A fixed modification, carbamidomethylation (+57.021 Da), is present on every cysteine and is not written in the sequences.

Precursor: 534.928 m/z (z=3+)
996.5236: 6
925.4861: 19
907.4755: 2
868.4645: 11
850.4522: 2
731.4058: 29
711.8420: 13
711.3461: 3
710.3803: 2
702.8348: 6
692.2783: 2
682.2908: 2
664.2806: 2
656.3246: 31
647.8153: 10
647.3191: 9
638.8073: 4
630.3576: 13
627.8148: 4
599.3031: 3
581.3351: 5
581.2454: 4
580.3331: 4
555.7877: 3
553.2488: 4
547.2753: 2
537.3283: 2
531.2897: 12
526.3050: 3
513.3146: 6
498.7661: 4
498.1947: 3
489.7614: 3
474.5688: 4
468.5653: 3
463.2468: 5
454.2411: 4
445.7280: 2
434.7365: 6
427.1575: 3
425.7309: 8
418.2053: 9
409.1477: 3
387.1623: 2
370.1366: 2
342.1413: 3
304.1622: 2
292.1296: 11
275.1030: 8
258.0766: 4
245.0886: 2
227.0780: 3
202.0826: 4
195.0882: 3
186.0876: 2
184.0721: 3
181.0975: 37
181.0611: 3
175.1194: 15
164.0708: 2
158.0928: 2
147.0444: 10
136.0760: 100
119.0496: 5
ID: YQGGSNAGHTVINER
Reliability: near certain, 99%
Modified residues: none; Explained intensity: 73%; Backbone bonds with an ion: 13 of 14; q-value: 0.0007; From protein: Adenylosuccinate synthetase (purA, A0A0S4KRV6); Protein positions: 33-47; Protein's organism: Candidatus Nitrospira
Fragment ions:
136.0760 immonium Y
656.3246 y13 2+
731.4058 y6
925.4861 y8
175.1194 y1
711.8420 y14-NH3 2+
630.3576 y5
531.2897 y4
868.4645 y7
292.1296 b2
647.8153 y13-NH3 2+
418.2053 y3
647.3191 y13-H2O 2+
425.7309 y7-H2O 2+
275.1030 b2-NH3
434.7365 y7 2+
996.5236 y9
463.2468 y8 2+
498.7661 y9 2+
627.8148 y12 2+
454.2411 y8-H2O 2+
202.0826 int. SN
555.7877 y10 2+
711.3461 y14-H2O 2+
599.3031 y11 2+
489.7614 y9-H2O 2+
195.0882 int. GH
184.0721 int. SN-H2O
304.1622 y2
907.4755 y8-H2O
158.0928 y1-NH3
186.0876 int. QG
850.4522 y7-H2O
547.2753 y10-NH3 2+

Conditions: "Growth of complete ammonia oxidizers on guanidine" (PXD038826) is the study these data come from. Sampled organism(s): Candidatus Nitrospira inopinata. Protease used: trypsin. Tandem mass spectra were obtained on Q Exactive HF by means of HCD fragmentation.